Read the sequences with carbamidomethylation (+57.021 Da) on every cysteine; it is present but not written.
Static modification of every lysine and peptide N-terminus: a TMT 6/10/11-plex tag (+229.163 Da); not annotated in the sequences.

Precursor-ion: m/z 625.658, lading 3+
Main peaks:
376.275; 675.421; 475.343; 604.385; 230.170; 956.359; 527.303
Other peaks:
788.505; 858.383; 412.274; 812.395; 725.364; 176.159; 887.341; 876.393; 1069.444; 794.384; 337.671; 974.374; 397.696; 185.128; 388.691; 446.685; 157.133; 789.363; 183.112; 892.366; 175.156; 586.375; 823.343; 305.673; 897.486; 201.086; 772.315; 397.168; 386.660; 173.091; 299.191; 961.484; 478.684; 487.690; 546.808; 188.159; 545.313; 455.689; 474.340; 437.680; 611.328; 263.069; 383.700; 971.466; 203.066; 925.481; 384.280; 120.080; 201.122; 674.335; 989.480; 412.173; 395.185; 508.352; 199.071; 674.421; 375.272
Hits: {"S(ph)LDM(ox)DSIIAEVK": 0.99}
Modifications: phosphorylation on S1 and oxidation on M4
Elemental formula: C72[13C]8H138N15[15N]2O29PS
Theoretical neutral mass: 1873.9514 Da
Backbone bonds with an ion: 9 of 11
Source protein: Keratin, type II cytoskeletal 8 (KRT8, P05787)
Residues: 253-264
Peak labels:
m/z 157.13: int(IA-CO)
m/z 173.09: int(AE-CO)
m/z 183.11: int(SI-H2O)
m/z 185.13: int(IA)
m/z 201.09: int(AE)
m/z 201.12: int(SI)
m/z 203.07: int(DS)
m/z 230.17: cleaved tag
m/z 263.07: int(DM(ox))
m/z 376.28: y1
m/z 397.17: b1
m/z 412.27: b2-H3PO4
m/z 475.34: y2
m/z 527.30: b3-H3PO4
m/z 586.38: y3-H2O
m/z 604.39: y3
m/z 674.34: b4-H3PO4
m/z 675.42: y4
m/z 772.32: b4
m/z 788.51: y5
m/z 789.36: b5-H3PO4
m/z 823.34: b5-CH4SO
m/z 876.39: b6-H3PO4
m/z 887.34: b5
m/z 956.36: b6-H2O
m/z 974.37: b6
m/z 989.48: b7-H3PO4
m/z 1069.44: b7-H2O

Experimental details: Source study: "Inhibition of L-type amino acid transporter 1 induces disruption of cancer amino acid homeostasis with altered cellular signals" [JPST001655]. Material from Homo sapiens was analysed. Phosphoproteomics of three human biliary tract cancer cell lines treated briefly with the LAT1 inhibitor JPH203 versus untreated controls. Cells were treated for 15 or 30 minutes to find immediate phosphorylation signaling changes. Sample conditions: material: biliary tract cancer cells; strain: KKU-100; time: 30 min; extract: Fe(III)-IMAC phosphopeptide enrichment. Protease: trypsin. Which instrument? Q Exactive.